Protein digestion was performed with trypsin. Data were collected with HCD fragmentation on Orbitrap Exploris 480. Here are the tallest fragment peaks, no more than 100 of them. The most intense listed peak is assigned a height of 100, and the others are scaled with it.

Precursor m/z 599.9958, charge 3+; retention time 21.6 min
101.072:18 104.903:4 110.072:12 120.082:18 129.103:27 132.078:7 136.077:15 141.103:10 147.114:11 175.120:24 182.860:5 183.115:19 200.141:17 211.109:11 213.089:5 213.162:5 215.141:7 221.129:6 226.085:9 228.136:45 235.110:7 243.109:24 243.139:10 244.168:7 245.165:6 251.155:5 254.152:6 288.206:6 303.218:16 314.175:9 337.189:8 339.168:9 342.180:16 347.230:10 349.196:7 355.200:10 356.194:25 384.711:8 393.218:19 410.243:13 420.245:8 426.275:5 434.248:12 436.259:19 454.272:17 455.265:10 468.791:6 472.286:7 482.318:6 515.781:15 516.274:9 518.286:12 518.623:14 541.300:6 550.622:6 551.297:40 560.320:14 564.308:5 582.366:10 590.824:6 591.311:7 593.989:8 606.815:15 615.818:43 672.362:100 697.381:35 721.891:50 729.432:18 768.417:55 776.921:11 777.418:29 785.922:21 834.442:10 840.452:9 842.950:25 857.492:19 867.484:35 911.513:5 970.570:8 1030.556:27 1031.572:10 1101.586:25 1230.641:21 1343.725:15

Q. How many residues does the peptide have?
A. 15 residues long.

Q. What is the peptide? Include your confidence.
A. INQVLEAYVAHQEKR (confident)

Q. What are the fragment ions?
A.
  175.12 y(1) +R
  303.22 y(2) +K
  560.32 y(4) +QE
  349.20 y(5)(2+) +H
  384.71 y(6)(2+) +A
  867.48 y(7) +V
  434.25 y(7)(2+)
  515.78 y(8)(2+) +Y
  551.30 y(9)(2+) +A
  1230.64 y(10) +E
  615.82 y(10)(2+)
  1343.73 y(11) +L
  672.36 y(11)(2+)
  721.89 y(12)(2+) +V
  785.92 y(13)(2+) +Q
  842.95 y(14)(2+) +N
  228.14 b(2) +IN
  356.19 b(3) +Q
  455.27 b(4) +V
  697.38 b(6) +LE
  768.42 b(7) +A
  1030.56 b(9) +YV
  1101.59 b(10) +A
  606.82 y(10)-18(2+)
  776.92 y(13)-18(2+)
  777.42 y(13)-17(2+)
  834.44 y(14)-17(2+)
  211.11 b(2)-17
  339.17 b(3)-17
  200.14 a(2)
  593.99 parent-18(3+)
  213.16 internal-VL
  235.11 internal-AY
  243.11 internal-NQ
  314.18 internal-LEA
  342.18 internal-NQV
  101.07 immonium Q
  110.07 immonium H
  136.08 immonium Y

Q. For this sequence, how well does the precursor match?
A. The expected m/z is 599.9917, making the error +6.8 ppm.